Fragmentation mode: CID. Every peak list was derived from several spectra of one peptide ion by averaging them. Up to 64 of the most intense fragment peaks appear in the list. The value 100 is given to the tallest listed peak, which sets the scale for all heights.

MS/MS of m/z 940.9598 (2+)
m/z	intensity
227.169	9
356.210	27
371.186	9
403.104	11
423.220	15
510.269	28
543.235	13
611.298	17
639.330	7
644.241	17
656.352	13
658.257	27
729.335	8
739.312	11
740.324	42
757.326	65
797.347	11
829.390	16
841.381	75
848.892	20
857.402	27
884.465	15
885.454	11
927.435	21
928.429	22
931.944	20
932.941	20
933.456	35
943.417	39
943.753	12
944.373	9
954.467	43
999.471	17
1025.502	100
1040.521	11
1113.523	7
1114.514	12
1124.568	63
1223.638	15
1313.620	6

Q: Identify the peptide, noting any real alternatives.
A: ALADGDDVVALTESTFEK, 99%

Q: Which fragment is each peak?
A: 371.186 b4 | 403.104 internal-DGDD | 423.220 y3 | 543.235 b6 | 611.298 y5 | 658.257 b7 | 729.335 a8 | 739.312 b8-H2O | 757.326 b8 | 841.381 y7 | 848.892 y16++ | 927.435 b10 | 928.429 b10 isotope | 931.944 parent-H2O++ | 954.467 y8 | 1025.502 y9 | 1040.521 b11 | 1124.568 y10 | 1223.638 y11